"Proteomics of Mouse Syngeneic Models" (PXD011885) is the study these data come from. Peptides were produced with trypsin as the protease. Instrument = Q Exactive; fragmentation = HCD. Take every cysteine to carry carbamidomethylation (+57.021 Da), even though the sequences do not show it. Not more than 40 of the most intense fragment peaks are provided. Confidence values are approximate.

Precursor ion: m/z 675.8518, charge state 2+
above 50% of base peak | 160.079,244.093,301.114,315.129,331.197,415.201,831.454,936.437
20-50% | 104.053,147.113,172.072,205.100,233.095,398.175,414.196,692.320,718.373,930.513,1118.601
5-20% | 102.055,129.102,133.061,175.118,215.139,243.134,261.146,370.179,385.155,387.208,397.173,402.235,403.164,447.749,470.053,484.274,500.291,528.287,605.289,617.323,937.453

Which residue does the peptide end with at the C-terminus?
Lysine [K].

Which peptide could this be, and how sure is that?
MTSTVLTNTAPSK - high, 99%

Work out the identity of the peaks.
ion	m/z
imm. M	104.053
y1-H2O	129.102
y1	147.113
a2	205.100
b2	233.095
y3	331.197
y4	402.235
b4-H2O	403.164
y6	617.323
y7	718.373
y8	831.454
y9	930.513
y11	1118.601

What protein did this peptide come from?
Mitochondrial antiviral-signaling protein (Mavs, Q8VCF0), residues 313 to 325.

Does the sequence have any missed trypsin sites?
No missed sites.